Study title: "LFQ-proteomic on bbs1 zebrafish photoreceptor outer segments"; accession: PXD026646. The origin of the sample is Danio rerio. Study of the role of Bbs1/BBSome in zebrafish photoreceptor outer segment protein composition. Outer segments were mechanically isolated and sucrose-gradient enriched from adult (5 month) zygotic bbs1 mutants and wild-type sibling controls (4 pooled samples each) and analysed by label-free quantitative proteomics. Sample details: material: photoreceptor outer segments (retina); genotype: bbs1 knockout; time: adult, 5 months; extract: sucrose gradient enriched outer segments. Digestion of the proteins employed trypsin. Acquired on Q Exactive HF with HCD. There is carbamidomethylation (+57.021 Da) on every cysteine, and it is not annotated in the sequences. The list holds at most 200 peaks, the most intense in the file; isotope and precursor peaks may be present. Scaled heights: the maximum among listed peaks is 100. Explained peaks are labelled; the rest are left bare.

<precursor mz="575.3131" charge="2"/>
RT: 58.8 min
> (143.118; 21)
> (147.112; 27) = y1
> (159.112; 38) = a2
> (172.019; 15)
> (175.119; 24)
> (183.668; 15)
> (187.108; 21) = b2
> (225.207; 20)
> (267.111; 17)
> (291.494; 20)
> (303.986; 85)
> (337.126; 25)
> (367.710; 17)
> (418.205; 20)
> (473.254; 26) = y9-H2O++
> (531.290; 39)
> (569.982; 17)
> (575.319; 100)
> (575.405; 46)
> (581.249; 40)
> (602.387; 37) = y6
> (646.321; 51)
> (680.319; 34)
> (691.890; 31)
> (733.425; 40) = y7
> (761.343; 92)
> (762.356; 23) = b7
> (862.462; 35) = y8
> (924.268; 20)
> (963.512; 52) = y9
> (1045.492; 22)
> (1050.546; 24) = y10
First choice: VSTEMTLAGIK (prob. 0.99)
Chemical formula: C49H88N12O17S; Monoisotopic mass: 1148.6111 Da; Precursor mass error: +0.5 ppm; Share of listed intensity explained: 30%; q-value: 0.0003; Neutral mass: 1148.612 Da
Looks chimeric with: HEWQVNGLDDIQDR [z=3] - y1 175.119, y3 418.205, y4 531.290, y6 761.343, y9 1045.492